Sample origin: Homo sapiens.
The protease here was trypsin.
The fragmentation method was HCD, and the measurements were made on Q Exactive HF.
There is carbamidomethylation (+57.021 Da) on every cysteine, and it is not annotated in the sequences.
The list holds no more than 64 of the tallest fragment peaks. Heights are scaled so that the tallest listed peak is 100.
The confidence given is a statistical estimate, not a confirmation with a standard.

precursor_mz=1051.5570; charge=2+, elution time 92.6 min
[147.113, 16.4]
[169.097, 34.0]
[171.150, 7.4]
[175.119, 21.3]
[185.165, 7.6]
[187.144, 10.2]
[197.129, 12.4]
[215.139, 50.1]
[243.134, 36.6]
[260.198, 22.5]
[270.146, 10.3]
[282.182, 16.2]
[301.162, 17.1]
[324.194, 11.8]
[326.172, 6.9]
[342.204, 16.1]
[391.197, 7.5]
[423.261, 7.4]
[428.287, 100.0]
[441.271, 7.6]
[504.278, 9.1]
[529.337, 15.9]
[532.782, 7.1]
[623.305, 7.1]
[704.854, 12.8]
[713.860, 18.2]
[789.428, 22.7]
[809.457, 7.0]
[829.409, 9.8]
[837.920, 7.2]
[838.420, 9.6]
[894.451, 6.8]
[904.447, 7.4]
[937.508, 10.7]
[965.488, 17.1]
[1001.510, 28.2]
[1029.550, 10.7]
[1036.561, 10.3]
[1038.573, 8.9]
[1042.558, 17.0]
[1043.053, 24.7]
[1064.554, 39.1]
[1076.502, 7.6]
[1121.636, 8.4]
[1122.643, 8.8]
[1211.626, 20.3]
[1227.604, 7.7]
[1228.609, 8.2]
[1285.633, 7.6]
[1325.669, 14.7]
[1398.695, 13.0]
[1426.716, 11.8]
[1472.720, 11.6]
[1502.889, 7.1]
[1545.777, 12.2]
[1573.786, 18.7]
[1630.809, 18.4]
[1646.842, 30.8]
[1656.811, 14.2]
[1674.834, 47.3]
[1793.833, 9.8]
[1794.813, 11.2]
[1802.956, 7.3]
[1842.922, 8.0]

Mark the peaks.
147.113 y1; 260.198 y2; 428.287 y4; 529.337 y5; 1038.573 y9; 301.162 b3; 894.451 b8; 965.488 b9; 1064.554 b10; 532.782 b10^2; 1211.626 b11; 1325.669 b12; 1426.716 b13; 713.860 b13^2; 1573.786 b14; 1674.834 b15; 837.920 b15^2; 1842.922 b17; 704.854 b13-H2O^2; 1656.811 b15-H2O; 829.409 b15-NH3^2; 1036.561 a10; 1646.842 a15; 1042.558 precursor-H2O^2; 1043.053 precursor-NH3^2; 169.097 PA internal; 270.146 TPA internal; 282.182 PAI internal; 838.420 b15^2 13C

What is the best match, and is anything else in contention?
{"SGRPTFFTAVFNTFTPAIK": "confident, 99%"}

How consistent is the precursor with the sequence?
The calculated value is m/z 1051.5571, and the resulting error is -0.1 ppm.